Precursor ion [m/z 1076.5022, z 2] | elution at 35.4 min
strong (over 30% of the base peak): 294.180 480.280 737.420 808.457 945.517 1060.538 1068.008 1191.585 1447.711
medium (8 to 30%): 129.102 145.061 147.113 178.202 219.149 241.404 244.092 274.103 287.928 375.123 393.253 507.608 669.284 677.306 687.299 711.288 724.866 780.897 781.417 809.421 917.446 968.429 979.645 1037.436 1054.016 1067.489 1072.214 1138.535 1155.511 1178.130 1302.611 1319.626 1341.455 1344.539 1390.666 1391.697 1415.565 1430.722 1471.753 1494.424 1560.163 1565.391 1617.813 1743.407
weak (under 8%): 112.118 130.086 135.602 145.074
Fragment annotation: 147.113 is y1 +K; 294.180 is y2 +F; 393.253 is y3 +V; 480.280 is y4 +S; 737.420 is y7 +GTV; 808.457 is y8 +A; 945.517 is y9 +H; 1060.538 is y10 +D; 1191.585 is y11 +M; 1319.626 is y12 +Q; 1390.666 is y13 +A; 1447.711 is y14 +G; 780.897 is y15²⁺ +L; 1617.813 is y16 +G; 809.421 is y16²⁺; 917.446 is y18²⁺ +SE; 145.061 is b2 +GS; 1344.539 is b14; 1415.565 is b15 +A; 129.102 is y1-H2O; 130.086 is y1-NH3; 1302.611 is y12-NH3; 687.299 is b8-H2O; 1067.489 is parent-H2O²⁺; 1068.008 is parent-NH3²⁺; 274.103 is int SEG
Rank 1: GSSSSEGLGAQMDHAGTVSVFK
Confidence in the match: firm, 99%
Share of listed intensity explained: 68% | Measured neutral mass: 2150.990 Da | Order taken from the database: G1-S2, S5-E6, G16-V18

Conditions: Recorded for this sample: run type: standard. Method used for fragmentation: HCD. Origin: chemical peptide synthesis.